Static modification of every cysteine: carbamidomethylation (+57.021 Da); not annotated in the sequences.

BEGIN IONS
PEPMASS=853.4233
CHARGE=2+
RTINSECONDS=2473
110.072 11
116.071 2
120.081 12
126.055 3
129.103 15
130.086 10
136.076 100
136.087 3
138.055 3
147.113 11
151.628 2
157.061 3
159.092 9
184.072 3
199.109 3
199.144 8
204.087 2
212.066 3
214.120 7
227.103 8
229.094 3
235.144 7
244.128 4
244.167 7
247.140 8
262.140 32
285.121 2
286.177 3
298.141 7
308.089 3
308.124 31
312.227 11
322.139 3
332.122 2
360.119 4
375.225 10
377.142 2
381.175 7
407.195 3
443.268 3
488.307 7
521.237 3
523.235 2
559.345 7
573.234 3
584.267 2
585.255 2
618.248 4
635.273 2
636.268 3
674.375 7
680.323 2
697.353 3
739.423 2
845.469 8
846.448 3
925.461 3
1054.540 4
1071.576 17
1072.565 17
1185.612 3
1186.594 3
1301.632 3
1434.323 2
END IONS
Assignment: SGYVNNPEATNALIDK
Confidence: 0.99
Monoisotopic mass: 1704.8319 Da
Mass error: +0.1 ppm
Bonds covered: 10 of 15
Neutral mass: 1704.832 Da
Cleavage: one end was not made by the enzyme
Order not fixed by the main ion series: S1-Y3, P7-E8, A9-N11
Labelled peaks:
mz,ion
147.113,y1
262.140,y2
375.225,y3
488.307,y4
559.345,y5
845.469,y8
1071.576,y10
1185.612,y11
308.124,b3
407.195,b4
521.237,b5
635.273,b6
129.103,y1-H2O
130.086,y1-NH3
244.128,y2-H2O
1054.540,y10-NH3
618.248,b6-NH3
199.109,internal PE-CO
214.120,internal VN
227.103,internal PE
229.094,internal NN
298.141,internal PEA
584.267,internal PEATNA
136.076,imm Y

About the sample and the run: Digested with trypsin. The fragmentation method was HCD, and the measurements were made on Q Exactive.